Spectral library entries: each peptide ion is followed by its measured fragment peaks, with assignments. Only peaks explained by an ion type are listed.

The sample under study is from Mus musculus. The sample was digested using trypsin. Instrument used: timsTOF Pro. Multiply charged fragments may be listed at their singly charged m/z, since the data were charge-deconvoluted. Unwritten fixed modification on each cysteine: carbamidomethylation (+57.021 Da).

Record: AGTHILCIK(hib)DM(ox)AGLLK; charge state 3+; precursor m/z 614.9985
	260.198(21) = y2
	368.184(13) = b7-H2O++
	430.302(32) = y4
	480.254(20) = b5
	501.338(14) = y5
	532.289(12) = b9-NH3++
	593.337(32) = b6
	648.379(14) = y6
	671.825(43) = b11++
	682.358(13) = y11++
	699.407(14) = y7-CH4SO
	753.371(72) = b7
	763.400(326) = y7
	866.453(126) = b8
	977.536(155) = y8
	1090.617(19) = y9
	1583.790(38) = b14
	1696.886(36) = b15
	1842.982(1000) = prec
Conf.: 0.90

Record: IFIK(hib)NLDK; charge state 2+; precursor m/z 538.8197
	233.164(59) = a2
	261.157(57) = b2
	374.240(14) = b3
	442.264(22) = IK(hib)N internal
	489.265(83) = y4
	555.346(17) = IK(hib)NL internal
	560.378(22) = a4
	588.375(14) = b4
	685.386(20) = b5-NH3
	702.411(22) = b5
	703.397(377) = y5
	798.464(75) = b6-NH3
	816.482(1000) = y6
	930.535(16) = b7
	963.549(519) = y7
	1076.632(760) = prec
Conf.: 0.90

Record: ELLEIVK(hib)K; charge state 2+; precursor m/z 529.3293
	215.139(28) = a2
	243.137(50) = b2
	338.210(82) = b3-H2O
	343.233(22) = y2-H2O
	356.219(47) = b3
	361.245(87) = y2
	442.305(25) = y3-H2O
	460.314(284) = y3
	467.251(188) = b4-H2O
	485.260(53) = b4
	555.385(38) = y4-H2O
	573.396(543) = y4
	580.335(78) = b5-H2O
	598.343(42) = b5
	679.405(102) = b6-H2O
	684.431(105) = y5-H2O
	697.417(39) = b6
	702.439(784) = y5
	815.525(1000) = y6
	911.547(34) = b7
Conf.: 0.90